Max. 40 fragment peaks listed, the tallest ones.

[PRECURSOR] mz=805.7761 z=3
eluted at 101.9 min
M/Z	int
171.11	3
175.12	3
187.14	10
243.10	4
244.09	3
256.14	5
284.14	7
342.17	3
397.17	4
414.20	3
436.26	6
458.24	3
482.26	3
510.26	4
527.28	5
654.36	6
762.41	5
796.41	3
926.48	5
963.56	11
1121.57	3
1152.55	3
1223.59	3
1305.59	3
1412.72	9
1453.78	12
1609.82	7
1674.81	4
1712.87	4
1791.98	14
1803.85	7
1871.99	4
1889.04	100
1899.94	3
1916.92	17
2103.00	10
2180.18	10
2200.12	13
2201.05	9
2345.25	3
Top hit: GLENLPPLQPQQHPVLPVPGER
How sure: probable, 90%
Modifications: none
Elemental formula: C109H175N31O31
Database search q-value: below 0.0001
From protein: Methionine--tRNA ligase, cytoplasmic (Mars1, D3Z941)
Location: 245-266
Taxon: Rattus norvegicus
Residues whose order the peaks leave open: G1-L2, E3-N4, P7-Q9, P10-H13, P14-L16, P17-E21
Assigned peaks: b2 171.11; y1 175.12; int. EN 244.09; b4-NH3 397.17; b4 414.20; int. PPLQ 436.26; b5-NH3 510.26; b5 527.28; y6 654.36; y9 963.56; y13 1453.78; y16 1791.98; y17-NH3 1871.99; y17 1889.04
Further peaks fit a co-eluting peptide: TIPWLENRVPENTMQAMQQK/3 at m/z 805.40, with y11 1305.59; y14 1674.81; y15 1803.85; y16 1916.92; y17 2103.00

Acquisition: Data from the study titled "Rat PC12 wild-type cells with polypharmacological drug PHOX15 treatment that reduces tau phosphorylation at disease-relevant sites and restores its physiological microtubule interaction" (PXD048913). Sample: Rattus norvegicus. Protease: trypsin. Acquisition was done on Q Exactive.